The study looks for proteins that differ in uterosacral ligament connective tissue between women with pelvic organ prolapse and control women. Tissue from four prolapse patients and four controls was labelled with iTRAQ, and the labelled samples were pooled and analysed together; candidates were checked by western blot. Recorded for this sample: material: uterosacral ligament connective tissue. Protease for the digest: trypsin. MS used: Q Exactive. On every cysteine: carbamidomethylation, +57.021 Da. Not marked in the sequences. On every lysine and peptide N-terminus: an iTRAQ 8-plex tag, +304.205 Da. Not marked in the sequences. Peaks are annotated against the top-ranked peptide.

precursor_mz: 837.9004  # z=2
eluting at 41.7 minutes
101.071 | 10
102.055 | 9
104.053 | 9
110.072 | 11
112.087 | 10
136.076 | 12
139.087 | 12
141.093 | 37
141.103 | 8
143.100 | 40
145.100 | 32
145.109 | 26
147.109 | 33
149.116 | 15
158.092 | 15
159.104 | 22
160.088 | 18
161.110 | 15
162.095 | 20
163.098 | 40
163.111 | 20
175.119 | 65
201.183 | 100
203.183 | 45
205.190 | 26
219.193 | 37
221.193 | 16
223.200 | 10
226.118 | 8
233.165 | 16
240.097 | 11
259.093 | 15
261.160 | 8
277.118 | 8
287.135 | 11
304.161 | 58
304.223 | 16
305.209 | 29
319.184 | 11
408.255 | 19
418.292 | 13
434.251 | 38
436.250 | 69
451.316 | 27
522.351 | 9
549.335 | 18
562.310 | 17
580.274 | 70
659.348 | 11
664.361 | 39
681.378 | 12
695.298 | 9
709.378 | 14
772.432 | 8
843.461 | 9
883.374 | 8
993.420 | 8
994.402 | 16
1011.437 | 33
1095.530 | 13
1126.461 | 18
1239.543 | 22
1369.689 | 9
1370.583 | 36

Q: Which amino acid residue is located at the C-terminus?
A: R (arginine).

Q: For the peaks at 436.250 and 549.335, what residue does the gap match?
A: That is a gap of 113.085, so it matches leucine or isoleucine (L/I) (residue mass 113.084).

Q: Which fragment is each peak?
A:
  175.119 y1 +R
  304.161 y2 +E
  580.274 y4 +FE
  695.298 y5 +D
  883.374 y7 +ST
  1011.437 y8 +Q
  1126.461 y9 +D
  1239.543 y10 +L
  436.250 b1 +M
  549.335 b2 +L
  664.361 b3 +D
  1095.530 b7
  158.092 y1-NH3
  287.135 y2-NH3
  993.420 y8-H2O
  994.402 y8-NH3
  408.255 a1
  101.071 immonium Q
  102.055 immonium E
  104.053 immonium M
  112.087 immonium R-NH3

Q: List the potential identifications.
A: MLDQSTDFEER
Posterior probability: 0.99